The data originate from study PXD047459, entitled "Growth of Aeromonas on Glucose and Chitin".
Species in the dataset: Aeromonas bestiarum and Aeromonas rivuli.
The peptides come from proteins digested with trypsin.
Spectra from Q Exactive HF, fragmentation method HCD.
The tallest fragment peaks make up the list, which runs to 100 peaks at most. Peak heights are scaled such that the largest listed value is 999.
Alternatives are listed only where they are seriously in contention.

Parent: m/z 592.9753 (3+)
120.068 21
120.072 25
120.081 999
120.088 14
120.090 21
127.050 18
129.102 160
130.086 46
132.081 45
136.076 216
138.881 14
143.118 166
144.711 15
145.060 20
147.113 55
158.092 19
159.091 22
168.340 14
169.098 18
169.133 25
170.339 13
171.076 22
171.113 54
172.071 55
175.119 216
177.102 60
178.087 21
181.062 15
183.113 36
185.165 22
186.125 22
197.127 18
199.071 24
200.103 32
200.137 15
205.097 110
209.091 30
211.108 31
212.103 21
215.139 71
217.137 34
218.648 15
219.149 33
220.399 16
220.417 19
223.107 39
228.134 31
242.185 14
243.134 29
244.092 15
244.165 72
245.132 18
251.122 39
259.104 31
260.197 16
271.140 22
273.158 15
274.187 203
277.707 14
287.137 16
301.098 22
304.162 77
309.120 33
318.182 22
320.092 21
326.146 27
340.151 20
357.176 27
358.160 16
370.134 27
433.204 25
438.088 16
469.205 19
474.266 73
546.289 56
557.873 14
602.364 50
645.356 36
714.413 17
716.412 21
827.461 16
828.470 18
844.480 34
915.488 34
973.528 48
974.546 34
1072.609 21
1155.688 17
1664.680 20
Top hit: FGIESGNVEELKAEVR
P(correct): 0.99
Alternatives: n/a
Modified residues: none
Molecular formula: C77H125N21O27
Share of listed intensity explained: 55%
Measured neutral mass: 1775.904 Da
Order not fixed by the main ion series: F1-G2, E4-N7, E10-L11, A13-E14
Annotation:
120.081: F immonium
127.050: internal SG-H2O
143.118: internal GI-CO
145.060: internal SG
158.092: y1-NH3
171.113: internal GI
172.071: internal GN
175.119: y1
177.102: a2
200.137: internal KA
205.097: b2
215.139: internal IE-CO
242.185: internal LK
243.134: internal IE
259.104: internal SGN
271.140: internal GNV
274.187: y2
318.182: b3
340.151: internal VEE-H2O
358.160: internal VEE
474.266: y4
602.364: y5
827.461: y7-NH3
844.480: y7
973.528: y8
1072.609: y9
Further peaks fit a co-eluting peptide: YSDAPNNVAQAVIEER, charge 3, m/z 592.62; its peaks: y2 304.162, y3 433.204, y4 546.289, y5 645.356, y8 915.488